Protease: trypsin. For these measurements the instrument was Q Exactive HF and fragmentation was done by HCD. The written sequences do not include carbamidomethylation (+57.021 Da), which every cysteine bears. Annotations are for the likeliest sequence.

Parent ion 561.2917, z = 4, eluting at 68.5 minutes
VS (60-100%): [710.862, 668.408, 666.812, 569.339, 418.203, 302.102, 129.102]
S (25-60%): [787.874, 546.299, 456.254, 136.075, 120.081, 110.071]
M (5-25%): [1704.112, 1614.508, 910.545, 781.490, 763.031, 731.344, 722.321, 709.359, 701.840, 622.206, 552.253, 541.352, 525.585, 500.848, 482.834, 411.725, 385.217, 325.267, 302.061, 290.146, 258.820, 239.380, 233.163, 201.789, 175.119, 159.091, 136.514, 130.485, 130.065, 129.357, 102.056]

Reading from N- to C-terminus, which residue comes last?
Arginine, symbol R.

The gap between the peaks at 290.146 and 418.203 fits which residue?
Observed difference: 128.057. Matching residue: glutamine (Q). Residue mass: 128.059.

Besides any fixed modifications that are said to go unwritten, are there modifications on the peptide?
No modification to report.

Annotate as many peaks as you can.
ion	m/z
y1 +R	175.119
y2 +D	290.146
y3 +Q	418.203
y4 +K	546.299
y5 +Y	709.359
y6++ +L	411.725
y10++	666.812
y12++ +LE	787.874
y12+++	525.585
b3 +RID	385.217
b4 +A	456.254
b5 +I	569.339
b6 +V	668.408
b7 +L	781.490
b8 +E	910.545
b12++	710.862
y11-H2O++	722.321
imm E	102.056
imm H	110.071
imm Y	136.075

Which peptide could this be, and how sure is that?
RIDAIVLEHEEDLYKQDR (99%)

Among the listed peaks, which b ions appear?
b3, b4, b5, b6, b7, b8 and b12.